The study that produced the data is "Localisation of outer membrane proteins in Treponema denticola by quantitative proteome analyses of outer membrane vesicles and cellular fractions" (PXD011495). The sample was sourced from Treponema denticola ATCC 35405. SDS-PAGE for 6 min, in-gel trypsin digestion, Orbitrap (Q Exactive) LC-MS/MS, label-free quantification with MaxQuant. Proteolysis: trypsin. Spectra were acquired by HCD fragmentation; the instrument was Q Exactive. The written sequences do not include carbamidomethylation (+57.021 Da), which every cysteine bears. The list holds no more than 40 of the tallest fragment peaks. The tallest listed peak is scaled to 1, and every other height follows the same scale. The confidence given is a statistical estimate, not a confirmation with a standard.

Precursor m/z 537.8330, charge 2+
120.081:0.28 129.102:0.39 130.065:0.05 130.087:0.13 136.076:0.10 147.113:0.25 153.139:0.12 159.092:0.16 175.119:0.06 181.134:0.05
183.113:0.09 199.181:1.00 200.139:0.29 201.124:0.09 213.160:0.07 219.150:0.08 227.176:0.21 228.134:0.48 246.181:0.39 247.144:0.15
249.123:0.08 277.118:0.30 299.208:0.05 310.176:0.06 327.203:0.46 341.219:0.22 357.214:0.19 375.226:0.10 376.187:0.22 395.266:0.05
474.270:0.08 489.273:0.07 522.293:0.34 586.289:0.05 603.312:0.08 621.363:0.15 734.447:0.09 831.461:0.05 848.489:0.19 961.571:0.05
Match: IINLVFEVK (0.99)
Modified residues: none; Chemical formula: C52H87N11O13; Matched intensity: 86%; Bonds covered: 8 of 8; Source protein: Conserved domain protein (TDE_0760, Q73PN7); Taxon: Treponema denticola
Assignments:
| m/z | ion |
|---|---|
| 199.18 | a2 |
| 228.13 | int. IN |
| 327.20 | int. NLV |
| 246.18 | y2 |
| 129.10 | y1-H2O |
| 522.29 | y4 |
| 277.12 | int. FE |
| 200.14 | int. IN-CO |
| 120.08 | imm F |
| 147.11 | y1 |
| 341.22 | b3 |
| 376.19 | int. VFE |
| 227.18 | b2 |
| 357.21 | y3-H2O |
| 848.49 | y7 |
| 621.36 | y5 |
| 247.14 | int. VF |
| 130.09 | y1-NH3 |
| 375.23 | y3 |
| 734.45 | y6 |
| 249.12 | int. FE-CO |
| 219.15 | int. VF-CO |
| 474.27 | int. NLVF |
| 489.27 | int. LVFE |
| 213.16 | int. LV |
| 831.46 | y7-NH3 |
| 961.57 | y8 |